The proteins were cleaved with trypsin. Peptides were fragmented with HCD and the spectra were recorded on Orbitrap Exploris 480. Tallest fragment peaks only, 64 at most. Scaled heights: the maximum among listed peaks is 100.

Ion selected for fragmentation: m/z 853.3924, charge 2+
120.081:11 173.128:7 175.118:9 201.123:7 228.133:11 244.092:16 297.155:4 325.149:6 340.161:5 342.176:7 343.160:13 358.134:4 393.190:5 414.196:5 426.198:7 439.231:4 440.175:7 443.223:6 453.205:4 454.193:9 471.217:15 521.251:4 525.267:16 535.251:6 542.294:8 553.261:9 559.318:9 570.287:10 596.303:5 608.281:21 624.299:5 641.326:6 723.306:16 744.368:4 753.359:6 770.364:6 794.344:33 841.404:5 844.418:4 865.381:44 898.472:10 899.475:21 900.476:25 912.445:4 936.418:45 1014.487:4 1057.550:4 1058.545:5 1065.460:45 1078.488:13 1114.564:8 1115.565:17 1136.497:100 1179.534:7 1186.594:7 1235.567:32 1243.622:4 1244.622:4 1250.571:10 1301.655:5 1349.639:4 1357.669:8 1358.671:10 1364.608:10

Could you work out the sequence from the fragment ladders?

For the precursor at m/z 853.3924 in charge state 2+, the neutral mass is 1704.770 Da.

y series (read from the C-terminus; start 19.018, water plus a proton):
y1 175.118: +156.100 = R
y3 393.190: +218.072 = a gap that could be A + M(+15.99), or M + S
y4 521.251: +128.061 = Q
y5 608.281: +87.030 = S
y6 723.306: +115.025 = D
y7 794.344: +71.038 = A
y8 865.381: +71.037 = A
y9 936.418: +71.037 = A
y10 1065.460: +129.042 = E
y11 1136.497: +71.037 = A
y12 1235.567: +99.070 = V
y13 1364.608: +129.041 = E
Spacing between the final y ion and MH+: 341.17 = a gap of unknown composition

b series, N-terminal end first, starting from the mass of a proton (1.007):
b ion 228.133: +227.126 = a gap that could be A + R, or L/I + N, or Q + V
b ion 342.176: +114.043 = N
b ion 471.217: +129.041 = E
b ion 570.287: +99.070 = V
b ion 641.326: +71.039 = A
b ion 770.364: +129.038 = E
b ion 841.404: +71.040 = A
b ion 912.445: +71.041 = A

What the steps support is [227.126]NEVAEAAADSQ[218.072]R; they leave the rest open.

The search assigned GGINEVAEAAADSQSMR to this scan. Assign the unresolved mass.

227.126 = GGI (calculated 227.127)
218.072 = SM (calculated 218.073)
Total: 1704.774 Da calculated, 1704.770 Da from the precursor.

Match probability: 99%
Peak annotations: 1136.50 [y11], 936.42 [y9], 1065.46 [y10], 865.38 [y8], 794.34 [y7], 1235.57 [y12], 608.28 [y5], 723.31 [y6], 244.09 [internal NE], 471.22 [b5], 343.16 [internal NEV], 228.13 [b3], 570.29 [b6], 1364.61 [y13], 175.12 [y1], 553.26 [b6-NH3], 454.19 [b5-NH3], 542.29 [a6], 342.18 [b4], 641.33 [b7], 443.22 [a5], 770.36 [b8], 325.15 [b4-NH3], 393.19 [y3], 414.20 [internal GINE], 841.40 [b9], 624.30 [b7-NH3], 521.25 [y4], 912.45 [b10], 453.21 [b5-H2O]
Further peaks fit a co-eluting peptide: GTGAAVATPM(ox)LQDMAEK, 2+, precursor 853.91. Ions: 1078.49 [y9], 1179.53 [y10], 1250.57 [y11], 1349.64 [y12]